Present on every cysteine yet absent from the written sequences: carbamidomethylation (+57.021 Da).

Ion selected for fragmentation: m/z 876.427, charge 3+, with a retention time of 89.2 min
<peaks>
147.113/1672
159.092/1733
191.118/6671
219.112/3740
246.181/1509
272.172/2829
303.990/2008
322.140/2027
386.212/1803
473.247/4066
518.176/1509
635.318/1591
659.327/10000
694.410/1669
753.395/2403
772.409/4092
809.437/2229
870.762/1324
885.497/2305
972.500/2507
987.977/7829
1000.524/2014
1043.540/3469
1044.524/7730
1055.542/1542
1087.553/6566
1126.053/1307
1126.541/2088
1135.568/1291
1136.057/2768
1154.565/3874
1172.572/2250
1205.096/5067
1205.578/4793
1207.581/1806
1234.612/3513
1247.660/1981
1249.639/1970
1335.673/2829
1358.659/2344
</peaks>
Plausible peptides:
1. AFTGYLGTDQSKWEAYDATYLVK [99%]
Formula: C122H175N27O38
Share of listed intensity explained: 49%
Bonds covered: 13 of 22
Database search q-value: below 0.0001
Order not shown by the fragments: A1-F2, G7-K12, A18-L21
Fragment annotation:
147.113  y_1
246.181  y_2
694.410  y_6
809.437  y_7
972.500  y_8
1043.540  y_9
1172.572  y_10
1358.659  y_11
987.977  y_17++
1044.524  y_18++
1126.053  y_19++
1154.565  y_20++
1205.096  y_21++
219.112  b_2
635.318  b_12++
191.118  a_2
870.762  parent-NH3+++
322.140  int TGY
159.092  Imm-W
Looks chimeric with: GDEDTFSDLIWSNPR [z=2] - y_2 272.172, y_3 386.212, y_4 473.247, b_5 518.176, y_5 659.327, y_6 772.409, y_7 885.497, y_8 1000.524, y_9 1087.553, y_11 1335.673

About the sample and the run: Sample species: Bos taurus. Sample details: material: testes parenchyma. The digestion used trypsin. The instrument was Q Exactive, and the fragmentation method was HCD.